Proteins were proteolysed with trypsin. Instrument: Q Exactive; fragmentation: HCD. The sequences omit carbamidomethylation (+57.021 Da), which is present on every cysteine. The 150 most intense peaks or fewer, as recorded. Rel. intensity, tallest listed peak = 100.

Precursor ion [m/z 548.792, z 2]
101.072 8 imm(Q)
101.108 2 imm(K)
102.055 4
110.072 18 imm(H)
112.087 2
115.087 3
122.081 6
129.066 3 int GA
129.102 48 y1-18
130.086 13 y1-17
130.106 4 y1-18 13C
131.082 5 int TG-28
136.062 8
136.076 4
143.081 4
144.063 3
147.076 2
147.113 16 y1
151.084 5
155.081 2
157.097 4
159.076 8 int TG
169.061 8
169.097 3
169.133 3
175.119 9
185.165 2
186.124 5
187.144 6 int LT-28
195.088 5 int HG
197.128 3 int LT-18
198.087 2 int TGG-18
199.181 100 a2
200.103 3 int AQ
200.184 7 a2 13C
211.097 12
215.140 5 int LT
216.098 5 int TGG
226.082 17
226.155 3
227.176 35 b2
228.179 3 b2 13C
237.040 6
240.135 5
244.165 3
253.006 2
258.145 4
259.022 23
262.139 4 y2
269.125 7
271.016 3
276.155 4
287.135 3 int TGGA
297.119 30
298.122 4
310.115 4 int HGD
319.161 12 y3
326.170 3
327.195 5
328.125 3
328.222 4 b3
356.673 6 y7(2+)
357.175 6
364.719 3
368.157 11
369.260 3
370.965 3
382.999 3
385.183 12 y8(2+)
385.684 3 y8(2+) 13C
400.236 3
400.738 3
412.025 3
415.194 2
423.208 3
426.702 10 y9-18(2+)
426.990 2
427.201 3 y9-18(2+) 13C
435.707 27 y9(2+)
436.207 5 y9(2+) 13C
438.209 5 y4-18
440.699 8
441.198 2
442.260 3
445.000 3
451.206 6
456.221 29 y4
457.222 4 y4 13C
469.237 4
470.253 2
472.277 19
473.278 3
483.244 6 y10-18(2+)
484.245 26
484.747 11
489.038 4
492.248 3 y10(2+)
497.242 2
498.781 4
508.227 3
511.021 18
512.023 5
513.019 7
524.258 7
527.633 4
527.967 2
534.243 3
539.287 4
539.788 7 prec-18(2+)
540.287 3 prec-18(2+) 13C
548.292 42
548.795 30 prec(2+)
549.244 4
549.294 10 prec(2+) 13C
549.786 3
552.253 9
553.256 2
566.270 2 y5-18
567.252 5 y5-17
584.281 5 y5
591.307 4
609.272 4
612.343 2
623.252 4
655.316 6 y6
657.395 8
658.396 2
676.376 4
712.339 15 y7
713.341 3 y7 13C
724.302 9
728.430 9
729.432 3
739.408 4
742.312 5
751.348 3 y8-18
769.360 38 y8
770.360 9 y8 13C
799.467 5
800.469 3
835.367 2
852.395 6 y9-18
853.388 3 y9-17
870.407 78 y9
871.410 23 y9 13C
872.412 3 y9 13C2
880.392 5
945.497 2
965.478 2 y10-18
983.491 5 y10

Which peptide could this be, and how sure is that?
LLTGGAQHGDK (99%)

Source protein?
aldehyde dehydrogenase (NAD(+)) (A0A1I8IYE2), residues 905 to 915 (not unique: other genes encoding it, 5).

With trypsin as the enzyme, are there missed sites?
None present.

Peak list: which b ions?
b2 and b3.

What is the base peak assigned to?
m/z 199.181 is labelled a2, which refers to the first 2 residues (LL), charge 1+, minus CO.